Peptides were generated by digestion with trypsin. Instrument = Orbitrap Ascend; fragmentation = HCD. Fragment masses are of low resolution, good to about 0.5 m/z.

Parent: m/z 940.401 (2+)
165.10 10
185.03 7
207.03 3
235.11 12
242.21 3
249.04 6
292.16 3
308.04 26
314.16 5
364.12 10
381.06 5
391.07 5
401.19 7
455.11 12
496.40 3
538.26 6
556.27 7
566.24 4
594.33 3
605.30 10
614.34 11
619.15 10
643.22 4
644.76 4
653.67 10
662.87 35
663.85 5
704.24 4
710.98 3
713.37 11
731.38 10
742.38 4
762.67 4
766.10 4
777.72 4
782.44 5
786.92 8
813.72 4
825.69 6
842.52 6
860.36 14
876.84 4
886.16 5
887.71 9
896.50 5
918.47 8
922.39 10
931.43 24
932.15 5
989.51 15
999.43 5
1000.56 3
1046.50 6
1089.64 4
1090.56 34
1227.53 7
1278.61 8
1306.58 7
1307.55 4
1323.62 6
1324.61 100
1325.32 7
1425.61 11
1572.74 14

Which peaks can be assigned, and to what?
185.03 y1 | 308.04 b2 | 314.16 y2 | 401.19 y3 | 455.11 b3 | 496.40 y4-H2O | 538.26 b4-H2O | 556.27 b4 | 605.30 y10-H2O²⁺ | 614.34 y10²⁺ | 662.87 y11²⁺ | 713.37 y6-H2O or y12²⁺ | 731.38 y6 | 786.92 y13²⁺ | 842.52 y7-H2O | 860.36 y7 | 931.43 p-H2O²⁺ | 989.51 y8 | 1090.56 y9 | 1227.53 y10 | 1306.58 y11-H2O | 1324.61 y11 | 1425.61 y12 | 1572.74 y13

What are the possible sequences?
FC[Carbamidomethyl]FTPHTEEGC[Carbamidomethyl]LSER[Label:13C(6)15N(4)]
Confidence: 99%

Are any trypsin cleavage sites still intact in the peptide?
No, none.

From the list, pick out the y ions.
y1, y2, y3, y6, y7, y8, y9, y10, y11, y12 and y13.